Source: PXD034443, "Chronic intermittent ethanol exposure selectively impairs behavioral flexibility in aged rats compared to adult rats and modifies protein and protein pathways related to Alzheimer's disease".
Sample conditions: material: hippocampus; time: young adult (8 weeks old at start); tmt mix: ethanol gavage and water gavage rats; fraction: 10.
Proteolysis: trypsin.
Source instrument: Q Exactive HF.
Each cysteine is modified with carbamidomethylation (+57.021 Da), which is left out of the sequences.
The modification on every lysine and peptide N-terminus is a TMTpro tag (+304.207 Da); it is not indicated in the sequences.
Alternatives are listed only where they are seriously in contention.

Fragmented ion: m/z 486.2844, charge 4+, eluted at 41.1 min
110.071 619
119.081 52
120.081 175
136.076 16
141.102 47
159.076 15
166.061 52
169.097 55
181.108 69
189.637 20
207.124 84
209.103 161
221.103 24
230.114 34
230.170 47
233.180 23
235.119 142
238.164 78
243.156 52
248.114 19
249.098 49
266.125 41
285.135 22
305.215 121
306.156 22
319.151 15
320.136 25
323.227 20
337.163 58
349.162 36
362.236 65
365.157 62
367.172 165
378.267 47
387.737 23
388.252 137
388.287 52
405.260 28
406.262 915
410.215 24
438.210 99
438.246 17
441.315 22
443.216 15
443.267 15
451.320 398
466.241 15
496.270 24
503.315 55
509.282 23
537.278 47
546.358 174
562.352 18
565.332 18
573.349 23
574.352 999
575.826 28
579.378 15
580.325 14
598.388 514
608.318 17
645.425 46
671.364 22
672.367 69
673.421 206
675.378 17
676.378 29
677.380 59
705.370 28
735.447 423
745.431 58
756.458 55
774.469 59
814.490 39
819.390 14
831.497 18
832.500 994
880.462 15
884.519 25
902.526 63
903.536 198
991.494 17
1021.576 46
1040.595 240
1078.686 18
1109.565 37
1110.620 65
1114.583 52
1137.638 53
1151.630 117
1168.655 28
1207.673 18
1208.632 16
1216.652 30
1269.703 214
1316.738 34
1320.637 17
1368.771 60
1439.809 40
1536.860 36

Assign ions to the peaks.
451.320 [y_1], 598.388 [y_2], 735.447 [y_3], 832.500 [y_4], 903.536 [y_5], 1040.595 [y_6], 1168.655 [y_7], 1269.703 [y_8], 1368.771 [y_9], 1439.809 [y_10], 1536.860 [y_11], 406.262 [b_1], 503.315 [b_2], 574.352 [b_3], 673.421 [b_4], 774.469 [b_5], 902.526 [b_6], 1110.620 [b_8], 1207.673 [b_9], 814.490 [y_4-H2O], 1151.630 [y_7-NH3], 676.378 [y_9-NH3++], 756.458 [b_5-H2O], 884.519 [b_6-H2O], 1021.576 [b_7-H2O], 378.267 [a_1], 546.358 [a_3], 645.425 [a_4], 141.102 [PA-CO internal], 169.097 [PA internal], 181.108 [HA-CO internal], 207.124 [PH-CO internal], 209.103 [HA internal], 230.114 [TQ internal], 235.119 [PH internal], 266.125 [QH internal], 285.135 [HF internal], 306.156 [HAP internal], 337.163 [QHA internal], 349.162 [TQH-H2O internal], 367.172 [TQH internal], 438.210 [TQHA internal], 443.216 [HAPH internal], 466.241 [VTQH internal], 110.071 [imm H], 120.081 [imm F], 305.215 [intact tag]

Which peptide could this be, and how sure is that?
TPAVTQHAPHFK
Reliability: confident, 99%

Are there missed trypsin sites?
No site was missed.